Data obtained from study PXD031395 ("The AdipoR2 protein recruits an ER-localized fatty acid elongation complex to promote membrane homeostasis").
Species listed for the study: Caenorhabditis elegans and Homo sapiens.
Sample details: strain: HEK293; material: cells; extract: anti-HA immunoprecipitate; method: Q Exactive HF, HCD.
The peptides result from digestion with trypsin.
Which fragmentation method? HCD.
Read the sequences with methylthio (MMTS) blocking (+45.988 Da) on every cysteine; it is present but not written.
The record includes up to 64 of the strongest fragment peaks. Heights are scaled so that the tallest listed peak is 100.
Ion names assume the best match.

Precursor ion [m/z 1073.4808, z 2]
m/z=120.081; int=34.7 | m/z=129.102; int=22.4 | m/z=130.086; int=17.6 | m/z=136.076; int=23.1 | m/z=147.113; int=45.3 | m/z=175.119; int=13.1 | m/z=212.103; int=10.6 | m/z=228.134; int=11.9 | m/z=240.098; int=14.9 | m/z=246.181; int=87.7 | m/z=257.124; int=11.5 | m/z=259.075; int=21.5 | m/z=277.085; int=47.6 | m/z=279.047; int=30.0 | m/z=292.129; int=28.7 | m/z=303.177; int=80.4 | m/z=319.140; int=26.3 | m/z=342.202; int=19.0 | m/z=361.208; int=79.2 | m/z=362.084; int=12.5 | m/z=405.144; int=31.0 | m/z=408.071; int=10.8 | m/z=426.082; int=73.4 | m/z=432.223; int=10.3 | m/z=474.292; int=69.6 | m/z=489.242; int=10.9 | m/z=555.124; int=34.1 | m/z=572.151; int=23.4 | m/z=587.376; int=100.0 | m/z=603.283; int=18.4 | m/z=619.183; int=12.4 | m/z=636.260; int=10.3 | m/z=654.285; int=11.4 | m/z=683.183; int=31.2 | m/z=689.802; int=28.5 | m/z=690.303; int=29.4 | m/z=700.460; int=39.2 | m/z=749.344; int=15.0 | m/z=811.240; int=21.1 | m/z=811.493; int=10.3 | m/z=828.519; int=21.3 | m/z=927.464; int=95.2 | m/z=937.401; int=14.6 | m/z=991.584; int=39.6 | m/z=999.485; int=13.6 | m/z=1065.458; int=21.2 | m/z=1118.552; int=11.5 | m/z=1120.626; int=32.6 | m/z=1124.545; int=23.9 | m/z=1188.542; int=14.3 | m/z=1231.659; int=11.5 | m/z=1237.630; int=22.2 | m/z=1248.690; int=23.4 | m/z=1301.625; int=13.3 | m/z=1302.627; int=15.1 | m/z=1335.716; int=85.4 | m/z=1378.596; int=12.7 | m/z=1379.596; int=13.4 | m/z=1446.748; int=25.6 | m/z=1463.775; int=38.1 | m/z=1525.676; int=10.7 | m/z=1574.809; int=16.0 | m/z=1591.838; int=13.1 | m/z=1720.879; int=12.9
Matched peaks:
147.113 → y1+
246.181 → y2+
361.208 → y3+
474.292 → y4+
587.376 → y5+
700.460 → y6+
828.519 → y7+
991.584 → y8+
1120.626 → y9+
1248.690 → y10+
1335.716 → y11+
1463.775 → y12+
1591.838 → y13+
1720.879 → y14+
279.047 → b2+
426.082 → b3+
555.124 → b4+
683.183 → b5+
811.240 → b6+
129.102 → y1-H2O+
130.086 → y1-NH3+
811.493 → y7-NH3+
1231.659 → y10-NH3+
1446.748 → y12-NH3+
1574.809 → y13-NH3+
362.084 → b3-CH4SO+
408.071 → b3-H2O+
619.183 → b5-CH4SO+
257.124 → internal QQ
259.075 → internal EM[+15.9949]-H2O
277.085 → internal EM[+15.9949]
292.129 → internal YQ
342.202 → internal LLD
405.144 → internal M[+15.9949]EQ
136.076 → immonium Y
Candidates:
#1 CEM[+15.9949]EQQSQEYQILLDVK	99%
Modifications: oxidation on M3
Explained intensity: 66%
Backbone bonds with an ion: 15 of 16
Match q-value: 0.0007
From protein: Keratin, type I cytoskeletal 16 (KRT16, P08779)
Observed mass: 2144.947 Da
Order not fixed by the main ion series: C1-E2